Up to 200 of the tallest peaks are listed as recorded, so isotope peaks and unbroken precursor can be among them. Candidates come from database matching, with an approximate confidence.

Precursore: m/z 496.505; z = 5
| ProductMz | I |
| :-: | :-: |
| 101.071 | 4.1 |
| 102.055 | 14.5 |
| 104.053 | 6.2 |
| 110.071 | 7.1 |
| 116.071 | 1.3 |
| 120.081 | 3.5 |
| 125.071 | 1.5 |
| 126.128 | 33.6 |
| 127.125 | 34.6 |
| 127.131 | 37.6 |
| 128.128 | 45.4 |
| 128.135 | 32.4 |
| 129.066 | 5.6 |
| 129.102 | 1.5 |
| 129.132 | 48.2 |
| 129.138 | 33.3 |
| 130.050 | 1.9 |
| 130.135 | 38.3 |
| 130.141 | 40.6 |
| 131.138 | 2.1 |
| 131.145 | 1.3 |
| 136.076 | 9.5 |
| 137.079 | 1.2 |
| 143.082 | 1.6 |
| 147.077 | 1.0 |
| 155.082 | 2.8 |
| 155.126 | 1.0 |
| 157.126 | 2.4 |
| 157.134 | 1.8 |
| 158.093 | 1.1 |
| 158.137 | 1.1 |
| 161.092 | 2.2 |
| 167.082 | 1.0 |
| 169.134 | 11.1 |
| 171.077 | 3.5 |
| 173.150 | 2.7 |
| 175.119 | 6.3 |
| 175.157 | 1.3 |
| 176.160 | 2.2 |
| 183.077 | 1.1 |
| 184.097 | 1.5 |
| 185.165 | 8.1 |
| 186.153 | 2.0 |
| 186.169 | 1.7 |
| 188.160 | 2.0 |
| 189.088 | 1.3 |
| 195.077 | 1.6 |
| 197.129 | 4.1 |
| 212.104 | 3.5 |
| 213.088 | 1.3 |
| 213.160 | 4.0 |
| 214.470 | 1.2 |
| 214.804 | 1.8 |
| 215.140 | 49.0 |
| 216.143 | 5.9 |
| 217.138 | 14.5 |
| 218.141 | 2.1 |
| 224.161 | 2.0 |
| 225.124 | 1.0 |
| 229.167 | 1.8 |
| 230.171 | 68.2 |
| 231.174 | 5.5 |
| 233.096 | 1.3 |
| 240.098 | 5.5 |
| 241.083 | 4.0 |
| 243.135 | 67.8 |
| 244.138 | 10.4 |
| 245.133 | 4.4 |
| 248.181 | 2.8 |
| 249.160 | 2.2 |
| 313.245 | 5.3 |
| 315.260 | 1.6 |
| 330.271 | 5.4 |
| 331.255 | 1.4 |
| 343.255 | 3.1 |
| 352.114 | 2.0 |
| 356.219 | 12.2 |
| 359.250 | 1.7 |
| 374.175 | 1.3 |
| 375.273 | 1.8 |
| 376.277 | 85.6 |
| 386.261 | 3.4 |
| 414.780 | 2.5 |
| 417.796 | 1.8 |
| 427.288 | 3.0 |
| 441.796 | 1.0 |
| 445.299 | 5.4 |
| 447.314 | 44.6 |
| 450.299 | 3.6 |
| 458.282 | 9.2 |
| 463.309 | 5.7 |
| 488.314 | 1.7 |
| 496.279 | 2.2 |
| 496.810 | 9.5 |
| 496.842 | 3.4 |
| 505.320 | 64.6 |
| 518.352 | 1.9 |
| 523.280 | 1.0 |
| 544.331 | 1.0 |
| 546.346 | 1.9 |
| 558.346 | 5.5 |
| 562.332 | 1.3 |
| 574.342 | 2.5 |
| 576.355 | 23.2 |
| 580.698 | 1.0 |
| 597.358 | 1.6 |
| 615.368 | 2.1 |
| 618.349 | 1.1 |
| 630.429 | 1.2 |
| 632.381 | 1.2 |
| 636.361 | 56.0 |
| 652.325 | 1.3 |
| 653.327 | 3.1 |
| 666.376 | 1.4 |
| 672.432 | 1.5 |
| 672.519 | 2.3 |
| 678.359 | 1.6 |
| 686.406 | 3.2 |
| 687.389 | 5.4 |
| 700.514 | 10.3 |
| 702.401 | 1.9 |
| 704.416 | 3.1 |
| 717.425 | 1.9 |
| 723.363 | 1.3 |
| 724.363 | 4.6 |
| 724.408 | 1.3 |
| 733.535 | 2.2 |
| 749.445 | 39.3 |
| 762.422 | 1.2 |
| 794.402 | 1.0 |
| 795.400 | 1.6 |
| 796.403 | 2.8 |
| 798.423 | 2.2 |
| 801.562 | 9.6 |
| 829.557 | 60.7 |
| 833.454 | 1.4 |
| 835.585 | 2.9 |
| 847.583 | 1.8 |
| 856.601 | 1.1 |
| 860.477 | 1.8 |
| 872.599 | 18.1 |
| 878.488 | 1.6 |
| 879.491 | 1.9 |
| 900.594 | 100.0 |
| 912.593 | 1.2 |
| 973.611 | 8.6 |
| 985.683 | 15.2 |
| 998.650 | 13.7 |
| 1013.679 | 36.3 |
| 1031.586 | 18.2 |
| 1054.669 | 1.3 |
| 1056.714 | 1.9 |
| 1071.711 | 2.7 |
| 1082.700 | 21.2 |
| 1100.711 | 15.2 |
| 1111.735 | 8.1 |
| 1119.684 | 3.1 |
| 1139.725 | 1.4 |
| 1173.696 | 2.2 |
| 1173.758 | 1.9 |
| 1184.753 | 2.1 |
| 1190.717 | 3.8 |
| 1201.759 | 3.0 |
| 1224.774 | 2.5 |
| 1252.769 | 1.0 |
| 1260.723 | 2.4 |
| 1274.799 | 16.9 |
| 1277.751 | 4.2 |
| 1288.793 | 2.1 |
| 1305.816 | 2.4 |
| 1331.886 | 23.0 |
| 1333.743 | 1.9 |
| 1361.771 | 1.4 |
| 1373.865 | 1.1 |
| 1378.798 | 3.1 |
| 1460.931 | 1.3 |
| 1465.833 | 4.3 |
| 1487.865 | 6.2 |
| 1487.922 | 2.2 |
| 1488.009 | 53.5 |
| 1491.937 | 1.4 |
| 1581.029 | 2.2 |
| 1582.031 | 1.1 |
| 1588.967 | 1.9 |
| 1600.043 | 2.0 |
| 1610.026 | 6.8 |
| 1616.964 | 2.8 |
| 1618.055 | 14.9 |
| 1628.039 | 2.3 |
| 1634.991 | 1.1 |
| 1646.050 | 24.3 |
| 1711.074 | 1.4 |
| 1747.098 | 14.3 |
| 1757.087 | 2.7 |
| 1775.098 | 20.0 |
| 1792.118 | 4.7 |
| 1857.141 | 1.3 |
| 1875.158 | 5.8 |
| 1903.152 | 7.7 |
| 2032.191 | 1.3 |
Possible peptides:
1. [TMT6plex]-LK[TMT6plex]EAISTSK[TMT6plex]EQEAK[TMT6plex] [confident, 99%]
Modified residues: a TMT 6/10/11-plex tag on the N-terminus, a TMT 6/10/11-plex tag on K2, a TMT 6/10/11-plex tag on K9 and a TMT 6/10/11-plex tag on K14; Monoisotopic mass: 2477.4876 Da; Share of listed intensity explained: 57%; Cleavages seen: 13 of 13; Protein's organism: Homo sapiens; Observed mass: 2477.489 Da; Order not shown by the fragments: none
Explained peaks:
101.071: immonium Q
102.055: immonium E
126.128: reporter ion
127.125: reporter ion
127.131: reporter ion
128.128: reporter ion
128.135: reporter ion
129.132: reporter ion
129.138: reporter ion
130.135: reporter ion
130.141: reporter ion
131.138: reporter ion
131.145: reporter ion
224.161: y(2)(2+)
230.171: tag ion
231.174: tag ion 13C
315.260: a(1)
343.255: b(1)
359.250: y(1)-NH3
376.277: y(1)
441.796: b(4)-H2O(2+)
447.314: y(2)
546.346: internal TSK[TMT6plex]
558.346: y(3)-H2O
574.342: internal SK[TMT6plex]E
576.355: y(3)
597.358: internal K[TMT6plex]EQ-H2O
615.368: internal K[TMT6plex]EQ
672.519: a(2)
686.406: y(4)-H2O
687.389: y(4)-NH3
700.514: b(2)
702.401: internal SK[TMT6plex]EQ
704.416: y(4)
724.408: y(9)-H2O(2+)
801.562: a(3)
829.557: b(3)
833.454: y(5)
872.599: a(4)
900.594: b(4)
985.683: a(5)
1013.679: b(5)
1082.700: b(6)-H2O
1100.711: b(6)
1173.696: y(6)-NH3
1173.758: a(7)
1190.717: y(6)
1201.759: b(7)
1260.723: y(7)-NH3
1277.751: y(7)
1288.793: b(8)
1361.771: y(8)-NH3
1378.798: y(8)
1465.833: y(9)
1618.055: a(9)
1628.039: b(9)-H2O
1646.050: b(9)
1747.098: a(10)
1757.087: b(10)-H2O
1775.098: b(10)
1875.158: a(11)
1903.152: b(11)
2032.191: b(12)

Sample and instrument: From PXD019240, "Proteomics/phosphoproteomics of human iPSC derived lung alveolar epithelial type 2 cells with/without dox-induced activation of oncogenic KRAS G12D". Species sampled: Homo sapiens. Protein cleavage by trypsin. Acquisition instrument: Q Exactive HF-X. These are deconvoluted peaks, so an ion of higher charge, the precursor included, can appear at its 1+ m/z.